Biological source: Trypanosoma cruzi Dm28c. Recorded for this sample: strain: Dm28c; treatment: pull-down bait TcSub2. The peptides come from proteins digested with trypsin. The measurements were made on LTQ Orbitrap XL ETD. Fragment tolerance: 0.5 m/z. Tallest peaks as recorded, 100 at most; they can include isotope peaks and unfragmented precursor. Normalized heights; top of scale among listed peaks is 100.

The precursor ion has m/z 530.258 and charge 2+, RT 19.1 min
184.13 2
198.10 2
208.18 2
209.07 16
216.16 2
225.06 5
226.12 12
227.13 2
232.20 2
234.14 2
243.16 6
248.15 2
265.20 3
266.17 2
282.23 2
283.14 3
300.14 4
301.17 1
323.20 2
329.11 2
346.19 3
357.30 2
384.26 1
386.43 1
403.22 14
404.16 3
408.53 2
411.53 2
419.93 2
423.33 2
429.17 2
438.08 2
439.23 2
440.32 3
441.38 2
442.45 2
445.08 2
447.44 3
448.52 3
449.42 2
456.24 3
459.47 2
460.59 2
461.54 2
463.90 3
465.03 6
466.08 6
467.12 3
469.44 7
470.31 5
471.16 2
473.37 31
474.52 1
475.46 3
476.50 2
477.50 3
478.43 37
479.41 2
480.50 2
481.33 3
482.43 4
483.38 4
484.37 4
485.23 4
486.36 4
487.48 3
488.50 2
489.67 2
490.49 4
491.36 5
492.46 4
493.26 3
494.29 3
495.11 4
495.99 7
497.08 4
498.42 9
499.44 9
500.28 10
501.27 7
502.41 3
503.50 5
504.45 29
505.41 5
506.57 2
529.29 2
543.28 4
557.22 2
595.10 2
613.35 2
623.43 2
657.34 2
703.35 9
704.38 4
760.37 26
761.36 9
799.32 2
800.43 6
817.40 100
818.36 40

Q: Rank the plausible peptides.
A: NKGGWNGNGR
Confidence: almost certain, 99%
Also possible: -

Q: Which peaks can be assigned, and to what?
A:
m/z 225.06: b2-H2O
m/z 226.12: b2-NH3
m/z 232.20: y2
m/z 243.16: b2
m/z 283.14: b3-NH3
m/z 300.14: b3
m/z 346.19: y3
m/z 403.22: y4
m/z 404.16: y4 13C
m/z 473.37: y9^2+
m/z 500.28: y5-NH3
m/z 543.28: b5
m/z 657.34: b6
m/z 703.35: y6
m/z 704.38: y6 13C
m/z 760.37: y7
m/z 761.36: y7 13C
m/z 817.40: y8
m/z 818.36: y8 13C

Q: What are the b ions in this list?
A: b2, b3, b5 and b6.

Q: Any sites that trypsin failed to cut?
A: Total missed: 1 (after K2).

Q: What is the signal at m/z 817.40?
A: The peak at m/z 817.40 is y8: the last 8 residues (GGWNGNGR), charge 1+.

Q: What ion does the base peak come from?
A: m/z 817.40 represents y8, namely the last 8 residues (GGWNGNGR), charge 1+.